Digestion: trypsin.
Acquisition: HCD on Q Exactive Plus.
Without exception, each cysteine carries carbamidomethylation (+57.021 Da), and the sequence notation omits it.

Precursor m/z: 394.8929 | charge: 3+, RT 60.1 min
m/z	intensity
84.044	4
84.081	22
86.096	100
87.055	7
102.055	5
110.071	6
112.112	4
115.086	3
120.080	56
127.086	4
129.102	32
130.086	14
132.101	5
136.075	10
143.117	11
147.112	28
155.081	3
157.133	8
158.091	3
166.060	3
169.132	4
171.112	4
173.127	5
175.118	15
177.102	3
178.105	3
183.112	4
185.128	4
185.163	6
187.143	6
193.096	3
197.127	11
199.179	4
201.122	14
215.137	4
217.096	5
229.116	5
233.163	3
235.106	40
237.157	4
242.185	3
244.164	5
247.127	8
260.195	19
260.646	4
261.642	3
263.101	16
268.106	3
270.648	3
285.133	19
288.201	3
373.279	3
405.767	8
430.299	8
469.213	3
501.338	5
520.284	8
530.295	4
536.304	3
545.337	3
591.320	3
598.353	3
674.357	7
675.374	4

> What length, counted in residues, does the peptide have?
It has 11 residues.

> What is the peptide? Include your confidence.
1. FHPSVNAGIIK (prob. 0.99)

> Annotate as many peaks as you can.
Imm-K-NH3 (84.081), Imm-L/I (86.096), Imm-N (87.055), Imm-H (110.071), Imm-F (120.080), y1-H2O (129.102), y1-NH3 (130.086), GI-CO internal (143.117), y1 (147.112), GI internal (171.112), y3^2 (187.143), y2-H2O (242.185), y2 (260.195), b2 (285.133), y3 (373.279), y4 (430.299), b4 (469.213), y5 (501.338), y6-NH3 (598.353)